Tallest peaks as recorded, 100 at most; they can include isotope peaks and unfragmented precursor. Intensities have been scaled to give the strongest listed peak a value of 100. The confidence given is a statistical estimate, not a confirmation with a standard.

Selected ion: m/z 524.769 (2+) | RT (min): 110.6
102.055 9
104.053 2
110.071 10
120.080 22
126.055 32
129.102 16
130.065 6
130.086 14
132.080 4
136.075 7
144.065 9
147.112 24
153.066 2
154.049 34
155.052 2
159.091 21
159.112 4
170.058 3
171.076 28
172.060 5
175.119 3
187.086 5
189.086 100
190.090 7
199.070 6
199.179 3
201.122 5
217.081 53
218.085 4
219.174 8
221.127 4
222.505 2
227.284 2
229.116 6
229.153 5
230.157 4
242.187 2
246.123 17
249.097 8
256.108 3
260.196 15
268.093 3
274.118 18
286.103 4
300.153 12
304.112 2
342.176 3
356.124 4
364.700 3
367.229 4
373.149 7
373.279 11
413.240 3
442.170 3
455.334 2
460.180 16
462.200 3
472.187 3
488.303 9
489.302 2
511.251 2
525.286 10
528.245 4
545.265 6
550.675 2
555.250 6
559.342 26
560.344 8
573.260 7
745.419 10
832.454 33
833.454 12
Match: SESWADLLK
Match probability: 99%
Molecular formula: C47H73N11O16
Monoisotopic mass: 1047.5237 Da
Share of listed intensity explained: 63%
Neutral mass: 1047.523 Da
Residues whose order the peaks leave open: S1-E2
Identified fragments: y1 147.112; y2 260.196; y3 373.279; y4 488.303; y5 559.342; y6 745.419; y7 832.454; b2 217.081; b3 304.112; y1-H2O 129.102; y1-NH3 130.086; y2-H2O 242.187; y6-NH3^2 364.700; b2-H2O 199.070; b3-H2O 286.103; a2 189.086; int DL-CO 201.122; int DL 229.116; int SW-CO 246.123; int SW-H2O 256.108; int SW 274.118; int ADL 300.153; int WAD 373.149; int ADLL 413.240; int SWAD 460.180; imm(E) 102.055; imm(W) 159.091; a2 M+1 190.090; b2 M+1 218.085; y4 M+1 489.302; y5 M+1 560.344; y7 M+1 833.454

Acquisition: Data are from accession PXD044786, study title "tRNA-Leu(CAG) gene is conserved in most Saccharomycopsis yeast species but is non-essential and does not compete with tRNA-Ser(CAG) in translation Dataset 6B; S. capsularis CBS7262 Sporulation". Sample source (organism): Saccharomycopsis capsularis. Proteins were cut into peptides with trypsin. Setup: Q Exactive, HCD.